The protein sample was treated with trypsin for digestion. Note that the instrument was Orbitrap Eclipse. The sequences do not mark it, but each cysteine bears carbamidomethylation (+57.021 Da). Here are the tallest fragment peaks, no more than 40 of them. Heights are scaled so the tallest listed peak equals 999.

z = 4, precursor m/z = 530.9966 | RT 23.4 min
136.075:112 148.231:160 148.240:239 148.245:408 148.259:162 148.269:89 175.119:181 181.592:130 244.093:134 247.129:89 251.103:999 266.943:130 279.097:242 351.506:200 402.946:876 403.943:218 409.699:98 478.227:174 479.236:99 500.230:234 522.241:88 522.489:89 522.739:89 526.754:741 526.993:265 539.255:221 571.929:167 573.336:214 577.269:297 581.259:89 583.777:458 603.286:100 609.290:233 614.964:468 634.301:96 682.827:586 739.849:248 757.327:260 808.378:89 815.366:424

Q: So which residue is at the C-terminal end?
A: R (arginine).

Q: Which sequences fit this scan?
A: DYLNHNPTNPHWADRDR
Probability correct: 0.99
Next best: none

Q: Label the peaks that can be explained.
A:
136.075 → imm Y
175.119 → y1
251.103 → a2
279.097 → b2
351.506 → y8^3
409.699 → y6^2
478.227 → y7^2
479.236 → internal LNHN
526.754 → y8^2
539.255 → y13^3
577.269 → y14^3
583.777 → y9^2
614.964 → y15^3
634.301 → y10^2
682.827 → y11^2
739.849 → y12^2
757.327 → b6
808.378 → y13^2

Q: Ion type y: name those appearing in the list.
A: y1, y6, y7, y8, y9, y10, y11, y12, y13, y14 and y15.